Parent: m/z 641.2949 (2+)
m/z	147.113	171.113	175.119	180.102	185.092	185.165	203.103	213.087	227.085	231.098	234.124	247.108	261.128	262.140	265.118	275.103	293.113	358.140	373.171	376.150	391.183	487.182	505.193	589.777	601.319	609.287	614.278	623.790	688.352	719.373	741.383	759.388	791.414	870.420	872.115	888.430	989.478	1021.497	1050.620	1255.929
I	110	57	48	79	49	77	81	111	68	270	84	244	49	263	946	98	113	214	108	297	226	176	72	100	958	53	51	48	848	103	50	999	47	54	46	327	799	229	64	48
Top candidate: EYTEASPLEDK (0.99)
Modifications: none
Formula: C55H84N12O23
Theoretical neutral mass: 1280.5772 Da
Cleavages seen: 8 of 10
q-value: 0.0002
Protein's organism: Mus musculus
Residues the ladder does not order: E1-Y2, P7-L8
Fragment ions: 147.113 y1, 185.092 int SP, 203.103 int TE-CO, 213.087 int TE-H2O, 231.098 int TE, 262.140 y2, 265.118 a2, 275.103 b2-H2O, 293.113 b2, 373.171 y3-H2O, 376.150 b3-H2O, 391.183 y3, 505.193 b4-H2O, 601.319 y5, 688.352 y6, 741.383 y7-H2O, 759.388 y7, 870.420 y8-H2O, 888.430 y8, 989.478 y9

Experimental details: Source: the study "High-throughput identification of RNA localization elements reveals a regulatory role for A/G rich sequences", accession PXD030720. Origin (species): Mus musculus. Sample conditions: material: RNA pull-down eluate from differentiated neuronal cell lysate; extract: desthiobiotinylated RNA affinity purification. Digest: trypsin. Spectra from Q Exactive HF. Fragments with a clear isotope pattern were recalculated as singly charged ions.